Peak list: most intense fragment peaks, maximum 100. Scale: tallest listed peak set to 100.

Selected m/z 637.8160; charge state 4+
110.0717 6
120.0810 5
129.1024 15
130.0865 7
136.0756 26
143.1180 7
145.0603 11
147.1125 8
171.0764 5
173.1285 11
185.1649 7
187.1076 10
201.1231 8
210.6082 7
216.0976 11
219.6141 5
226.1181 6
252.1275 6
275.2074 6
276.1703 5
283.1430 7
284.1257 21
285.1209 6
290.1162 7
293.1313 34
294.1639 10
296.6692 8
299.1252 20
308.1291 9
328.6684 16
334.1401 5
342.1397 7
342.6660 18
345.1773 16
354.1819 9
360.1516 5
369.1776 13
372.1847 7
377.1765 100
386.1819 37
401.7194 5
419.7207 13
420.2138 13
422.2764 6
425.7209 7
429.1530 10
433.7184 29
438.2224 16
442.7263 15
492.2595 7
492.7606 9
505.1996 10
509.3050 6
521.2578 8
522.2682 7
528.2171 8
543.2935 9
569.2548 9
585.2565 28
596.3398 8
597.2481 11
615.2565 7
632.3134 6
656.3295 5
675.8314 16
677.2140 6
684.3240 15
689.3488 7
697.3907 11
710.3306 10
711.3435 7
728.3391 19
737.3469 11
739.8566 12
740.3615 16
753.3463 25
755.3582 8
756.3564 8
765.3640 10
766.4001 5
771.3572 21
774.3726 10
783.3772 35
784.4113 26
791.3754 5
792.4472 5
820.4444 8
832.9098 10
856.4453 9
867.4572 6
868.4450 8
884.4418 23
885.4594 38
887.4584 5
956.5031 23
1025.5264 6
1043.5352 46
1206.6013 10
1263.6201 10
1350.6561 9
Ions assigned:
* 147.1125 = y1
* 275.2074 = y2
* 422.2764 = y3
* 509.3050 = y4
* 596.3398 = y5
* 697.3907 = y6
* 784.4113 = y7
* 885.4594 = y8
* 956.5031 = y9
* 1043.5352 = y10
* 522.2682 = y10 2+
* 1206.6013 = y11
* 1263.6201 = y12
* 632.3134 = y12 2+
* 1350.6561 = y13
* 675.8314 = y13 2+
* 711.3435 = y14 2+
* 739.8566 = y15 2+
* 783.3772 = y16 2+
* 832.9098 = y17 2+
* 294.1639 = b2
* 438.2224 = b4
* 219.6141 = b4 2+
* 585.2565 = b5
* 293.1313 = b5 2+
* 684.3240 = b6
* 342.6660 = b6 2+
* 771.3572 = b7
* 386.1819 = b7 2+
* 884.4418 = b8
* 442.7263 = b8 2+
* 492.2595 = b9 2+
* 129.1024 = y1-H2O
* 130.0865 = y1-NH3
* 867.4572 = y8-H2O
* 868.4450 = y8-NH3
* 1025.5264 = y10-H2O
* 774.3726 = y16-H2O 2+
* 420.2138 = b4-H2O
* 210.6082 = b4-H2O 2+
* 521.2578 = b5-CH4SO
* 284.1257 = b5-H2O 2+
* 753.3463 = b7-H2O
* 377.1765 = b7-H2O 2+
* 820.4444 = b8-CH4SO
* 433.7184 = b8-H2O 2+
* 656.3295 = a6
* 856.4453 = a8
* 145.0603 = internal GS
* 173.1285 = internal SL-CO
* 187.1076 = internal VS
* 201.1231 = internal SL
* 216.0976 = internal SGA
* 276.1703 = internal FK
* 334.1401 = internal SM(+15.99)V
* 429.1530 = internal HGSM(+15.99)
* 110.0717 = immonium H
* 120.0810 = immonium F
* 136.0756 = immonium Y
* 740.3615 = y15 2+ isotope
Proposed sequence: RHGSM(+15.99)VSLVSGASGYSATSTSSFKK
Probability correct: 0.99
Mods: oxidation on M5
Calculated monoisotopic mass: 2547.2388 Da
Error: -1.5 ppm
Matched intensity: 73%
Protein: Ceramide transfer protein (CERT1, Q9Y5P4)
Protein positions: 129-153
Organism: Homo sapiens

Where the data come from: The sample under study is from Homo sapiens. Digestion of the proteins employed trypsin. Note that fragmentation was by HCD.